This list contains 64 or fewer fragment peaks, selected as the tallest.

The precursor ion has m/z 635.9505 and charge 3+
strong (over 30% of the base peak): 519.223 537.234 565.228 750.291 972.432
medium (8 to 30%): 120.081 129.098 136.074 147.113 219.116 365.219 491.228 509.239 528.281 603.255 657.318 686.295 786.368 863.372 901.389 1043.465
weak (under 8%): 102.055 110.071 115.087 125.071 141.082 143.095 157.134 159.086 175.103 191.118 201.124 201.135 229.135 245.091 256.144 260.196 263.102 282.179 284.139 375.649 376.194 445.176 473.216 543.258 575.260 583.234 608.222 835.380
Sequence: PWFDGM[Oxidation]LAADEEYFAK
Posterior probability: 0.99
Other possibilities: none in contention
Modifications: oxidation on M6
Mass error: +0.3 ppm
Explained intensity: 41%
Cleavages seen: 11 of 15
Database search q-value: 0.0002
Specificity: one end was not made by the enzyme
Peak annotations: y1 (147.113), y3 (365.219), y4 (528.281), y5 (657.318), y6 (786.368), y7 (901.389), y8 (972.432), y9 (1043.465), b2 (284.139), b5 (603.255), b6 (750.291), b7 (863.372), y2-NH3 (201.124), b6-CH4SO (686.295), a2 (256.144), a5 (575.260), a7 (835.380), immonium E (102.055), immonium F (120.081), immonium Y (136.074)

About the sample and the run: Proteolysis was carried out with trypsin.